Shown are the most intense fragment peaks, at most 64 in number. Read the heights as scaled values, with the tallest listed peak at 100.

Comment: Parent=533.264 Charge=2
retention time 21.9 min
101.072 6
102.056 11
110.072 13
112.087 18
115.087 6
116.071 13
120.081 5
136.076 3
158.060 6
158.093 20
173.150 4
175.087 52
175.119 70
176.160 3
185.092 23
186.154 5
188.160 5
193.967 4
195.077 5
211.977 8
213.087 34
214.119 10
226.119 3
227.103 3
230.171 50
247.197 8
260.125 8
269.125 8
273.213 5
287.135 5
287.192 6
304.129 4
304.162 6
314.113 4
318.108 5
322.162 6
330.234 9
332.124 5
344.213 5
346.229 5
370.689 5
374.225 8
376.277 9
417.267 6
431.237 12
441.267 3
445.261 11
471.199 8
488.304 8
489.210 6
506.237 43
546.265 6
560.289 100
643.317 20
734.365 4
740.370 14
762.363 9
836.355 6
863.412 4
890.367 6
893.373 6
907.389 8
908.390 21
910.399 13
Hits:
1. (tmt)-GSADW(ox)ER (0.90)
Modifications: a TMT 6/10/11-plex tag on the N-terminus and oxidation on W5
Formula: C42[13C]4H69N12[15N]O16
Intensity explained: 47%
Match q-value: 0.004
Source protein: Titin (Ttn, A2ASS6)
Position in protein: 19932-19938
Assignments: b(4) at 560.289 | y(1) at 175.119 | tag ion at 230.171 | y(3) at 506.237 | y(1)-17 at 158.093 | immonium R-17 at 112.087 | b(3) at 445.261 | immonium E at 102.056 | b(5) at 762.363 | b(2) at 374.225 | y(3)-17 at 489.210 | a(3) at 417.267 | y(2) at 304.162 | b(1) at 287.192 | a(2) at 346.229 | y(2)-17 at 287.135 | a(5) at 734.365

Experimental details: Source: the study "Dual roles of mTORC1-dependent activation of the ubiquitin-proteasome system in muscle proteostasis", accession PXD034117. The origin of the sample is Mus musculus. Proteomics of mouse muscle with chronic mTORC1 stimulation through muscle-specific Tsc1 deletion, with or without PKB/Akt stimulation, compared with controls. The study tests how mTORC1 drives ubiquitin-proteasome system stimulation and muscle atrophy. Conditions of this sample: material: skeletal muscle. The proteins had been digested by trypsin. The spectra were recorded on Q Exactive HF.